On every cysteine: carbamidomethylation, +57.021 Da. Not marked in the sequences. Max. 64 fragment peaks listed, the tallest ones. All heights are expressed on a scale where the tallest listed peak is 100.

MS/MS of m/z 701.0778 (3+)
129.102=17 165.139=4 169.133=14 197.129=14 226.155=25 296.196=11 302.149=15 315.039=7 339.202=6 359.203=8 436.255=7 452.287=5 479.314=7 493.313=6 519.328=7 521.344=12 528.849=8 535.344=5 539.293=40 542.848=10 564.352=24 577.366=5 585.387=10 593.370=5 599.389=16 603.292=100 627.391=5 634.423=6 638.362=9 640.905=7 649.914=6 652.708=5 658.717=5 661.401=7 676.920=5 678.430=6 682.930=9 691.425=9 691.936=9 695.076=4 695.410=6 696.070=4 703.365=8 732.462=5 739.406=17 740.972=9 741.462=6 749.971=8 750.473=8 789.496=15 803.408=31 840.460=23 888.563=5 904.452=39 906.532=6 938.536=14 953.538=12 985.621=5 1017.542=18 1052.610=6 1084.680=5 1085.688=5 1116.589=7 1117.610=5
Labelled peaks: {"359.20": "y3 +PSR", "603.29": "y5 +PM(+15.99)", "302.15": "y5 2+", "803.41": "y7 +TV", "904.45": "y8 +T", "1017.54": "y9 +L", "938.54": "y17 2+", "226.16": "b2 +KP", "564.35": "b5 +PLQ", "661.40": "b6 +P", "789.50": "b7 +K", "985.62": "b9 +PV", "493.31": "b9 2+", "1084.68": "b10 +V", "542.85": "b10 2+", "599.39": "b11 2+ +L", "649.91": "b12 2+ +T", "749.97": "b14 2+ +TV", "539.29": "y5-CH4SO", "638.36": "y6-CH4SO", "739.41": "y7-CH4SO", "840.46": "y8-CH4SO", "953.54": "y9-CH4SO", "1052.61": "y10-CH4SO", "640.91": "b12-H2O 2+", "691.43": "b13-H2O 2+", "740.97": "b14-H2O 2+", "741.46": "b14-NH3 2+", "695.08": "p-H2O 3+", "169.13": "internal PV-CO", "197.13": "internal PV", "296.20": "internal PVV", "339.20": "internal PLQ", "436.26": "internal PPLQ", "521.34": "internal PKPVV", "695.41": "p-H2O 3+ isotope", "750.47": "b14 2+ isotope", "1085.69": "b10 isotope"}
Proposed sequence: KPPLQPKPVVLTTVPM(+15.99)PSR (confidence 99%)
Chemical formula: C96H165N25O25S; Precursor mass error: -0.6 ppm; Matched intensity: 77%; From protein: Cyclic AMP-dependent transcription factor ATF-6 beta (ATF6B, Q99941); Protein positions: 241-259; Organism: Homo sapiens; Observed mass: 2100.212 Da; Order taken from the database: K1-P2, P3-Q5, P8-V9, T13-V14, P15-M16, P17-R19

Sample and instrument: The biological source of the sample is Homo sapiens. The digestion used trypsin. Spectra were acquired by HCD fragmentation.